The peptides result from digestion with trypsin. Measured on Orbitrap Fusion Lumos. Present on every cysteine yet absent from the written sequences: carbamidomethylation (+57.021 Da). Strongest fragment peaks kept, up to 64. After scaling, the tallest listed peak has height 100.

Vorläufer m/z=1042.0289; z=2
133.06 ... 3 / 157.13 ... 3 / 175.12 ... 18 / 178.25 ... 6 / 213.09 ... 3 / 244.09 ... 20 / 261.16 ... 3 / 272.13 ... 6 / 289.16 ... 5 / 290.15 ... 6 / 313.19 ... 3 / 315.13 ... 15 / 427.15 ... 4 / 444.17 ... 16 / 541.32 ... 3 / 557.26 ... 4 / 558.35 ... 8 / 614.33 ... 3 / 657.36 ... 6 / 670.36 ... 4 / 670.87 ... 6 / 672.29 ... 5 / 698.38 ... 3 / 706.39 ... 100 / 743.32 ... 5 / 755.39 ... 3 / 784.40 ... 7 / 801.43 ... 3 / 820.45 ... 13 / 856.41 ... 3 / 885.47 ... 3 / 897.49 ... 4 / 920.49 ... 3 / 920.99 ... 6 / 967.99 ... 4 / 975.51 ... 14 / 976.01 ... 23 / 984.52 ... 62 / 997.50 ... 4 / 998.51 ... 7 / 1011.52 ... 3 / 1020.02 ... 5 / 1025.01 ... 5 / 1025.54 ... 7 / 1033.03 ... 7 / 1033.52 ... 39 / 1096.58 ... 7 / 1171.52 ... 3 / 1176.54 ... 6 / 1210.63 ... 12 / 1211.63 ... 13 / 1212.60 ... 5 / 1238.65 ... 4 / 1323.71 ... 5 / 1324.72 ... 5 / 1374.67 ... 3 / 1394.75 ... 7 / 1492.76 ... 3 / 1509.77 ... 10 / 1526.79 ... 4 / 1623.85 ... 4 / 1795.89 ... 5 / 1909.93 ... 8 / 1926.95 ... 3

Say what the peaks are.
* 175.12 = y1
* 244.09 = b2
* 272.13 = y2-NH3
* 289.16 = y2
* 315.13 = b3
* 427.15 = b4-NH3
* 444.17 = b4
* 541.32 = y4-NH3
* 557.26 = b5
* 558.35 = y4
* 614.33 = y10²⁺
* 670.36 = y5-NH3
* 670.87 = y11²⁺
* 672.29 = b6
* 706.39 = y12²⁺
* 743.32 = b7
* 755.39 = y13-NH3²⁺
* 784.40 = y6-NH3
* 801.43 = y6
* 820.45 = y14²⁺
* 856.41 = b8
* 897.49 = y7-NH3
* 920.49 = y16²⁺
* 920.99 = y16²⁺ isotope
* 975.51 = y17-H2O²⁺
* 976.01 = y17-NH3²⁺
* 984.52 = y17²⁺
* 1033.03 = p-H2O²⁺
* 1033.52 = p-NH3²⁺
* 1096.58 = y9-NH3
* 1210.63 = y10-NH3
* 1211.63 = y10-NH3 isotope
* 1323.71 = y11-NH3
* 1324.72 = y11-NH3 isotope
* 1394.75 = y12-NH3
* 1509.77 = y13-NH3
* 1526.79 = y13

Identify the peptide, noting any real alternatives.
DQAEIDALNAQINELRNR
Match probability: 0.99
Also possible: none
Further peaks fit a co-eluting peptide: ALQYSFVVSSANCPLADNK [z=2] - y2 261.16, b3 313.19, y6 657.36, y11 1176.54, y13 1374.67